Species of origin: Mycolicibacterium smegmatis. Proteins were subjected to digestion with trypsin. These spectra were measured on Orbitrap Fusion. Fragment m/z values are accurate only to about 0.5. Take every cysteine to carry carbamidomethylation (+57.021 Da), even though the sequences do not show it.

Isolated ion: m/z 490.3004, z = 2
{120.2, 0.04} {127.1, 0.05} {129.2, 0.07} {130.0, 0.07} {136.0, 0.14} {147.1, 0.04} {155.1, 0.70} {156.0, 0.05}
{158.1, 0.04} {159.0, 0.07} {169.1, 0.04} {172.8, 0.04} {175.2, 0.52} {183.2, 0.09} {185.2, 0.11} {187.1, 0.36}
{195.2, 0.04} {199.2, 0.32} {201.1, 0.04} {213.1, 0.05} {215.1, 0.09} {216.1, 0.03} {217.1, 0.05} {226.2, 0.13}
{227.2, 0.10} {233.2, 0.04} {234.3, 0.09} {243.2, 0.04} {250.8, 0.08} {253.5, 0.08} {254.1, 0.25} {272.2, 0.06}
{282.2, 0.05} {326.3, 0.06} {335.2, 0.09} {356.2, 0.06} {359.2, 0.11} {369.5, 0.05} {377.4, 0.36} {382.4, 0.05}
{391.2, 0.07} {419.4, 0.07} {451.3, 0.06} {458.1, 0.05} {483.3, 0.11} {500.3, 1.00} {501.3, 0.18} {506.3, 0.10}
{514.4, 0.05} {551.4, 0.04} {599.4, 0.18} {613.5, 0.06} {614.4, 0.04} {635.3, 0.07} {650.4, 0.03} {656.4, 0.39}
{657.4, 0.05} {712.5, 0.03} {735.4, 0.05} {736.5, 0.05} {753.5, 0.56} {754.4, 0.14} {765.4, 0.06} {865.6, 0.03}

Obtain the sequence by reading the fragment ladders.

The neutral mass is 978.586 Da for the 2+ precursor at m/z 490.3004.

y ladder, read from the C-terminal end, beginning with water plus a proton (19.018):
y1 175.2: +156.2 = R
y 500.3: +325.1 = an unresolved gap
y 599.4: +99.1 = V
y 656.4: +57.0 = G
y 753.5: +97.1 = P
Difference between MH+ and the last y ion: 226.1 = a gap, perhaps E + P, or L/I + L/I

Reading, N- to C-terminus: [226.1 Da]PGV[325.1 Da]R (unresolved stretches are given as masses).

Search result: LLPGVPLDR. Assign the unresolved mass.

- LL: calculated 226.168, observed 226.1
- PLD: calculated 325.164, observed 325.1
The peptide's calculated mass is 978.586 Da.

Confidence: 99%
Peak annotations:
y1-NH3: 158.1
y1: 175.2
a2: 199.2
b2: 227.2
y2-H2O: 272.2
y7++: 377.4
y4-NH3: 483.3
y4: 500.3
y4 isotope: 501.3
y5: 599.4
y6: 656.4
y6 isotope: 657.4
y7-H2O: 735.4
y7-NH3: 736.5
y7: 753.5
y7 isotope: 754.4